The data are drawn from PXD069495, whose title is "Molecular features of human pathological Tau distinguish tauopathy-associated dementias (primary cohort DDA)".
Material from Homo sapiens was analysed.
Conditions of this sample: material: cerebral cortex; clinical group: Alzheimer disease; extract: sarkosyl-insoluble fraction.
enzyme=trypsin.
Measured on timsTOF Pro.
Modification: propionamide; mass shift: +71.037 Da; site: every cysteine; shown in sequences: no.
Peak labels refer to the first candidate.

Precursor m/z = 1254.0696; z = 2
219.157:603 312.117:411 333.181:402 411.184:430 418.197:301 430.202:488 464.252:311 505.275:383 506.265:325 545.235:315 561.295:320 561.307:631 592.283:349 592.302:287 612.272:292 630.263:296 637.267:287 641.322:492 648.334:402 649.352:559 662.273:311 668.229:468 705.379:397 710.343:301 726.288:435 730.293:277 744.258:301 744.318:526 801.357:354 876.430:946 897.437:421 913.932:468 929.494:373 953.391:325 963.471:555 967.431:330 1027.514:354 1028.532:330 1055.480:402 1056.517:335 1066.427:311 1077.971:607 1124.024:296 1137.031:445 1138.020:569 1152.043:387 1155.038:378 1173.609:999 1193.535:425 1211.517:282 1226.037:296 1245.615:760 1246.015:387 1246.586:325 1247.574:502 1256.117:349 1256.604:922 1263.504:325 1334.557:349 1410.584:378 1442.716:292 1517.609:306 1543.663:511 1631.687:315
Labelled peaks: 464.252 [y4]; 561.307 [y5 +P]; 648.334 [y6 +S]; 876.430 [y8 +PM]; 963.471 [y9 +S]; 1173.609 [y11 +PL]; 1442.716 [y14 +PTA]; 1055.480 [y20^2+]; 1137.031 [y21^2+ +Y]; 545.235 [b4]; 1263.504 [b11]; 1334.557 [b12 +A]; 1631.687 [b15 +PLS]
Match: YAYFN[Deamidated]GCSSPTAPLSPMSPPGYK (prob. 0.80) / something unlisted (prob. 0.20)